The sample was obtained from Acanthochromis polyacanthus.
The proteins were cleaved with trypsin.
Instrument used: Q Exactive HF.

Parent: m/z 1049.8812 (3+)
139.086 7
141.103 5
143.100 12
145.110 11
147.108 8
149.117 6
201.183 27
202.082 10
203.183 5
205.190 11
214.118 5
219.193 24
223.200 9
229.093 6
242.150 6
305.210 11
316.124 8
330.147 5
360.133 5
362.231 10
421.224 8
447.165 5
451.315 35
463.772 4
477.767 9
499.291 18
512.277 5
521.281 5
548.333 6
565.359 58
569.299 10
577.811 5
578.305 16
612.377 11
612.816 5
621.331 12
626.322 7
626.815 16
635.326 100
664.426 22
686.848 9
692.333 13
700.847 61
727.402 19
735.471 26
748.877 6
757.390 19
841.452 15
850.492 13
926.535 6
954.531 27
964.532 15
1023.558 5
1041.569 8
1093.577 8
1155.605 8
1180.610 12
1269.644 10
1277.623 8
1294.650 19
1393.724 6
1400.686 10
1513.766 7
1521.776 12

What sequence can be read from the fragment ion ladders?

The neutral mass calculated from the precursor m/z 1049.8812 and charge 3+ is 3146.622 Da.

y ions, from the C-terminus, starting at water plus a proton (19.018):
y1 451.315: +432.297 = K(+304.21)
y2 565.359: +114.044 = N
y3 664.426: +99.067 = V
y4 735.471: +71.045 = A
y5 850.492: +115.021 = D
y6 964.532: +114.040 = N
y7 1093.577: +129.045 = E
y8 1180.610: +87.033 = S
y9 1294.650: +114.040 = N
y10 1393.724: +99.074 = V
y 1521.776: +128.052 = a gap that may be Q, or A + G (this step gives no order)
Difference between MH+ and the last y ion: 1625.85 = an unresolved gap

Here is the b series, read from the N-terminus and starting from a proton (1.007):
b1 362.231: +361.224 = G with the terminal +304.21
b2 499.291: +137.060 = H
b3 612.377: +113.086 = L/I
b4 727.402: +115.025 = D
b5 841.452: +114.050 = N
b6 954.531: +113.079 = L/I
b7 1041.569: +87.038 = S
b8 1155.605: +114.036 = N
b9 1269.644: +114.039 = N
b10 1400.686: +131.042 = M
b11 1513.766: +113.080 = L/I

b 1513.766 plus y 1521.776 differs from the neutral mass plus two protons by 113.09 = L/I

These singly charged ions give only part of the sequence: (+304.21)-GHLDNLSNNMLL[gap 128.052]VNSENDAVNK(+304.21). L is written for L/I.

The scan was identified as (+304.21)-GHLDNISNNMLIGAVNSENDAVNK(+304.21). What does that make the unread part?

GA weighs 128.059, for the gap of 128.052.
Calculated mass 3146.624 Da; observed 3146.622 Da.

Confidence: 99%
Interpreted peaks:
b9++: 635.326
b10++: 700.847
y2: 565.359
y1: 451.315
b6: 954.531
y4: 735.471
y3: 664.426
b4: 727.402
b11++: 757.390
y9: 1294.650
b2: 499.291
b8++: 578.305
b9-NH3++: 626.815
b5: 841.452
y6: 964.532
y5: 850.492
b10-NH3++: 692.333
y8: 1180.610
y12: 1521.776
b3: 612.377
tag ion: 305.210
int SN: 202.082
b9: 1269.644
b8-H2O++: 569.299
b10: 1400.686
b1: 362.231
b6++: 477.767
int SNN: 316.124
b5++: 421.224
y9-NH3: 1277.623
y7: 1093.577
b8: 1155.605
b7: 1041.569
b9-H2O++: 626.322
b11: 1513.766
y10: 1393.724
int IGA: 242.150
b11-NH3++: 748.877
a6: 926.535
int NN: 229.093
y2-NH3: 548.333
int VN: 214.118
int SNNM: 447.165
b7-H2O: 1023.558
b7-H2O++: 512.277
b7++: 521.281
int NNM: 360.133